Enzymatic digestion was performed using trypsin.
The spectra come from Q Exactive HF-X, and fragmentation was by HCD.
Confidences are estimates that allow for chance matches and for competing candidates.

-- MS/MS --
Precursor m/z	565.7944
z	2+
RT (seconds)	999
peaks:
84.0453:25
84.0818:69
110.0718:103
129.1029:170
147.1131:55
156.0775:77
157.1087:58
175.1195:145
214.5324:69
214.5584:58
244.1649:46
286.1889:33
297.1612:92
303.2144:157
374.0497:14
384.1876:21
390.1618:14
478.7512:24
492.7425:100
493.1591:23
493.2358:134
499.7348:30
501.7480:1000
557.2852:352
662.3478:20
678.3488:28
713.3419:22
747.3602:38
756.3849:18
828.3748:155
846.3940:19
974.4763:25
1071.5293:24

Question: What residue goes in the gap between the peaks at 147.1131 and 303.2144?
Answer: The peaks are 156.1013 apart, matching arginine (R) with residue mass 156.1011.

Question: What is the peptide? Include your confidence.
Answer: RGQQGWDRK [confident]

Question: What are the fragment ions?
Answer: 84.0453 imm Q-NH3 | 84.0818 imm K-NH3 | 129.1029 y1-H2O | 147.1131 y1 | 286.1889 y2-NH3 | 303.2144 y2 | 492.7425 b8^2+ | 557.2852 parent-NH3^2+ | 713.3419 b6 | 828.3748 b7 | 974.4763 y8

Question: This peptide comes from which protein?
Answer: Citron Rho-interacting kinase (Cit, P49025), residues 1484 to 1492.

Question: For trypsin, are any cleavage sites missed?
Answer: Total missed: 2 (after R1 and R8).

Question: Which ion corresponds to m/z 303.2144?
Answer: The peak at m/z 303.2144 comes from y2, that is, the last 2 residues (RK), charge 1+.